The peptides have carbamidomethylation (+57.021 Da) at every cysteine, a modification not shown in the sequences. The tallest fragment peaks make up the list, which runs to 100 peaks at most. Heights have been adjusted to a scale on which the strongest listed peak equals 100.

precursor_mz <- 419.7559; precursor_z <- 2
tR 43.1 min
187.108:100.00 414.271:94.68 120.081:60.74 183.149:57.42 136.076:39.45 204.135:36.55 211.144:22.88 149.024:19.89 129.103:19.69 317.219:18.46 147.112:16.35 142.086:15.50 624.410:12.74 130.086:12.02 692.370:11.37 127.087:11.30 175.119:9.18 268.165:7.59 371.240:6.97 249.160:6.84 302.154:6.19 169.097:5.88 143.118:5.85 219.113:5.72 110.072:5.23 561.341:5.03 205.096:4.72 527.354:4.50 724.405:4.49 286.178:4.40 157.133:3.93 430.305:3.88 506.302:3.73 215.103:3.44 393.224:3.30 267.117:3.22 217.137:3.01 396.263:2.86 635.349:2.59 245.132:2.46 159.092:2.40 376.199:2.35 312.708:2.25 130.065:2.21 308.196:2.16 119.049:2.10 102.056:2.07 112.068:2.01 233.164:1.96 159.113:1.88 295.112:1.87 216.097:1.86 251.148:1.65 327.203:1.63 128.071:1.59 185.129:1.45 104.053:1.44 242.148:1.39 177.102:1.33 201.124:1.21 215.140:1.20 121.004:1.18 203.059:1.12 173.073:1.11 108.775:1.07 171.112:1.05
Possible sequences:
1. DVPLPLGK (near certain)
Chemical formula: C39H67N9O11; Protein match: RNA-binding protein KhpB N-terminal domain-containing protein (TPE_0573, S6A820); Precursor neutral mass: 837.497 Da; Stretches of unproven order: D1-V2
Labelled peaks:
147.112,y1
204.135,y2
317.219,y3
414.271,y4
527.354,y5
624.410,y6
312.708,y6^2
215.103,b2
129.103,y1-H2O
130.086,y1-NH3
396.263,y4-H2O
187.108,a2
143.118,internal-LG-CO
171.112,internal-LG
183.149,internal-PL-CO
211.144,internal-PL
268.165,internal-PLG
308.196,internal-PLP

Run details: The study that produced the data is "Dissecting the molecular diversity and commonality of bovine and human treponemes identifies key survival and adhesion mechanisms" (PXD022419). Protease for the digest: trypsin. Source instrument: Q Exactive.